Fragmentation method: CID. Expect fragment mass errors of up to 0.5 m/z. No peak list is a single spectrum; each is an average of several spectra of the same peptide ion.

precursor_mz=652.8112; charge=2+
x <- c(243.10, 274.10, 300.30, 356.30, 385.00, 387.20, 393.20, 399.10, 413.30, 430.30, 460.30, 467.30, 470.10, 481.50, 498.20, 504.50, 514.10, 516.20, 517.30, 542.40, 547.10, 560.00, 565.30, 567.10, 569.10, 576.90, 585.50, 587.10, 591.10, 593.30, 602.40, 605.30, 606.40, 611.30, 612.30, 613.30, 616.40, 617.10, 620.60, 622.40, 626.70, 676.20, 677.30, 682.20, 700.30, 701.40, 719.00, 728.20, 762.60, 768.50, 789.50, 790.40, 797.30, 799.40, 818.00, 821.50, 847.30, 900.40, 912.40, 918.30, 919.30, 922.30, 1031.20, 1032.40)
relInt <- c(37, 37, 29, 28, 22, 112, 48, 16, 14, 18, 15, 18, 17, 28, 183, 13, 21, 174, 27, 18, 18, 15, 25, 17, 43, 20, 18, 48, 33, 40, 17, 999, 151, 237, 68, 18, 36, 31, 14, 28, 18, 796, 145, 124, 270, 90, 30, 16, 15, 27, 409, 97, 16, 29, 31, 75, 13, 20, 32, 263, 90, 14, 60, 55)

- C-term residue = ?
  It is arginine (R).

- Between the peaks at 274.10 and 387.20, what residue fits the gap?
  It works out to 113.10, which fits leucine or isoleucine (L/I) (residue mass 113.08).

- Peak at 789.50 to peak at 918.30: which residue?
  With a residue mass of 129.04, glutamate (E) matches the gap of 128.80.

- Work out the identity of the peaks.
  - 393.20: y3 +MSR
- 605.30: y5 +PD
- 676.20: y6 +A
- 789.50: y7 +I
- 918.30: y8 +E
- 274.10: b3 +SGE
- 387.20: b4 +I
- 516.20: b5 +E
- 700.30: b7 +IA
- 912.40: b9 +PD
- 900.40: y8-H2O
- 498.20: b5-H2O
- 611.30: b6-H2O
- 682.20: b7-H2O
- 517.30: b5 iso1
- 606.40: y5 iso1
- 677.30: y6 iso1
- 701.40: b7 iso1
- 790.40: y7 iso1
- 919.30: y8 iso1

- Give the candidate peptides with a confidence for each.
  SGEIEIAPDMSR
Confidence in the match: 0.99

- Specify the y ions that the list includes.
  y3, y5, y6, y7 and y8.

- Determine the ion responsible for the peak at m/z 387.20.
  It is b4 at m/z 387.20: the first 4 residues (SGEI), charge 1+.

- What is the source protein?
  Valine--tRNA ligase (vas2, O75005), residues 489 to 500.